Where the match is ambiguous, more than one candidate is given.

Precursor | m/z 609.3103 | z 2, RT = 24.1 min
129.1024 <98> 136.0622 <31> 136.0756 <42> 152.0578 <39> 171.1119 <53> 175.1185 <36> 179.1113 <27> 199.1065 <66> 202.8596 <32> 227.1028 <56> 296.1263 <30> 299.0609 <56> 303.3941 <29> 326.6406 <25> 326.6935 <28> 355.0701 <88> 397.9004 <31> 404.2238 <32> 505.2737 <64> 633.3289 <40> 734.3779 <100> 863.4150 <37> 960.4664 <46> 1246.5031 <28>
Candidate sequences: {"LGSPETQTAGTR": 0.99}
Mods: none; Molecular formula: C49H84N16O20; Calculated monoisotopic mass: 1216.6048 Da; Mass error: +1.0 ppm; Bonds covered: 8 of 11; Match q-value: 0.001; Neutral mass: 1216.606 Da; Residues the ladder does not order: L1-G2, A9-T11
Matched peaks:
175.1185 y1
404.2238 y4
505.2737 y5
633.3289 y6
734.3779 y7
863.4150 y8
960.4664 y9
171.1119 b2

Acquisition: Experimental condition: material: conidial surface peptides (trypsin shaving); medium: potato dextrose agar. Proteins were digested with trypsin. Acquisition instrument: Q Exactive HF.